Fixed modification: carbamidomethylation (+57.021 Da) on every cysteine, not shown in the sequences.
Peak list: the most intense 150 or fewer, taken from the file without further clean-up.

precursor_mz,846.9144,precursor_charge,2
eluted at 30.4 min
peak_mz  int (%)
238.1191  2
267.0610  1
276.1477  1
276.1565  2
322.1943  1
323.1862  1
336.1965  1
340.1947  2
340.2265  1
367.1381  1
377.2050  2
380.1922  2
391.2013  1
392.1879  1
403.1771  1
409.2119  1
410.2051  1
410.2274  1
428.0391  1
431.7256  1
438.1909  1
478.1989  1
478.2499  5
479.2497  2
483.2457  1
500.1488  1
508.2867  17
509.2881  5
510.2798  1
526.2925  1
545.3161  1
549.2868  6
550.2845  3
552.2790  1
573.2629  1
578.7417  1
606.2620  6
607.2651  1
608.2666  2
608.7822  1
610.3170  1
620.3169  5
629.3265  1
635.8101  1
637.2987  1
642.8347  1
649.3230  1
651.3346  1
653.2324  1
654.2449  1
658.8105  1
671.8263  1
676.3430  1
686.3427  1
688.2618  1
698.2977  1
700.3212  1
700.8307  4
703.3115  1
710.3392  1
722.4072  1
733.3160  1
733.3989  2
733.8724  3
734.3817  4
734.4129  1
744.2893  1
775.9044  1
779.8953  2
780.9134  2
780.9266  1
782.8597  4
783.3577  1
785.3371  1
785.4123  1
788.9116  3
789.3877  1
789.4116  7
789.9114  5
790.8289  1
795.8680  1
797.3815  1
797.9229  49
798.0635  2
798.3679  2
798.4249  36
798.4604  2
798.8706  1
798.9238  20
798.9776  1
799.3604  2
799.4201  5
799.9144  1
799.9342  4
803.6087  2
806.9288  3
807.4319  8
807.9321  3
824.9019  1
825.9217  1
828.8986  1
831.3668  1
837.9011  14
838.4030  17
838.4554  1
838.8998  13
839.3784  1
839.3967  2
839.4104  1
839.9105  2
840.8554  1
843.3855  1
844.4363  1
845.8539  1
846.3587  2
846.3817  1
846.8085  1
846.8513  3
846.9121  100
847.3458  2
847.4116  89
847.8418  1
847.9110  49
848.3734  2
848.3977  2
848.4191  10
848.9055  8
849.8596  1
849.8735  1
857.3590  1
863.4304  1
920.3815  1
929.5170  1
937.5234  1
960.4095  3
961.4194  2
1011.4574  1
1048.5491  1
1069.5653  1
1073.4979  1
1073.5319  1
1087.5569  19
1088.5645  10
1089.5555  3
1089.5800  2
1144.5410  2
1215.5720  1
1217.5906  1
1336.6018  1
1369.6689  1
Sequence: KPNS(ph)VPQELAATTEK
Reliability: 99%
Other candidates: none close
Calculated monoisotopic mass: 1691.8131 Da; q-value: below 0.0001; Order not shown by the fragments: P2-N3, S4-V5, E14-K15
What each peak is:
| m/z | ion |
|---|---|
| 276.1565 | y2 |
| 340.1947 | b3 |
| 377.2050 | y3 |
| 403.1771 | internal ATTE |
| 409.2119 | b4-H3PO4 |
| 431.7256 | y8^2 |
| 478.2499 | y4 |
| 479.2497 | y4 13C |
| 508.2867 | b5-H3PO4 |
| 509.2881 | b5-H3PO4 13C |
| 549.2868 | y5 |
| 606.2620 | b5 |
| 607.2651 | b5 13C |
| 610.3170 | internal PQELAA |
| 620.3169 | y6 |
| 658.8105 | b12^2 |
| 700.3212 | b13-H2O^2 |
| 700.8307 | b13-NH3^2 |
| 703.3115 | b6 |
| 733.3989 | y7 |
| 733.8724 | y14-H3PO4^2 |
| 782.8597 | y14^2 |
| 783.3577 | y14^2 13C |
| 797.9229 | prec-H3PO4^2 |
| 798.4249 | prec-H3PO4^2 13C |
| 798.9238 | prec-H3PO4^2 13C2 |
| 799.4201 | prec-H3PO4^2 13C3 |
| 831.3668 | b7 |
| 837.9011 | prec-H2O^2 |
| 838.4030 | prec-NH3^2 |
| 838.8998 | prec-NH3^2 13C |
| 839.3967 | prec-NH3^2 13C2 |
| 844.4363 | y8-H2O |
| 846.9121 | prec^2 |
| 847.4116 | prec^2 13C |
| 847.9110 | prec^2 13C2 |
| 848.4191 | prec^2 13C3 |
| 960.4095 | b8 |
| 961.4194 | b8 13C |
| 1073.4979 | b9 |
| 1087.5569 | y10 |
| 1088.5645 | y10 13C |
| 1144.5410 | b10 |
| 1215.5720 | b11 |
| 1336.6018 | y12-NH3 |
| 1369.6689 | y13-H3PO4 |

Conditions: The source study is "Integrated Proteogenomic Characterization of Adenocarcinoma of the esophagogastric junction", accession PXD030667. Derived from Homo sapiens. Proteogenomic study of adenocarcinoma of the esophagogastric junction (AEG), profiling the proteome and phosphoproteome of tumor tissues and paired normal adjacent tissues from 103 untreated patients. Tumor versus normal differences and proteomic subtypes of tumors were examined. The protein sample was treated with trypsin for digestion. The instrument was autoflex.